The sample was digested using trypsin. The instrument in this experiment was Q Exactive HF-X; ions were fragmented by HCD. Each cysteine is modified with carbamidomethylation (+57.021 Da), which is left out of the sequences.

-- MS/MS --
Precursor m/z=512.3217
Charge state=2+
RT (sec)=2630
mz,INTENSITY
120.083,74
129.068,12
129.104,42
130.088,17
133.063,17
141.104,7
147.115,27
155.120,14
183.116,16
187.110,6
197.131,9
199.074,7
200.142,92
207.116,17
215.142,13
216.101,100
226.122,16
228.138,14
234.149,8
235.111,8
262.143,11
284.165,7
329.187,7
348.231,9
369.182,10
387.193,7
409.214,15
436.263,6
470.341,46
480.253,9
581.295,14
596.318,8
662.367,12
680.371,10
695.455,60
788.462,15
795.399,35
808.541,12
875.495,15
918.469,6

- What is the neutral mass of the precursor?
  With 1.00728 as the proton mass, (m/z − 1.00728) × 2 = 1022.629 Da.

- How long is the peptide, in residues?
  Residue count: 9.

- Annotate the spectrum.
  y1	147.115
y4	470.341
y6	695.455
y6 2+	348.231
y7	808.541
b2	216.101
b3	329.187
y1-H2O	129.104
y1-NH3	130.088
b2-NH3	199.074
b4-NH3	409.214
internal LPQP	436.263

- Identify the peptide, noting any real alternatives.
  TNLPQPLLK
Confidence in the match: confident

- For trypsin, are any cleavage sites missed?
  None present.

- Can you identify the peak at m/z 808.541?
  Assignment for m/z 808.541: y7, i.e. the last 7 residues (LPQPLLK), charge 1+.

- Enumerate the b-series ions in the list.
  b2 and b3.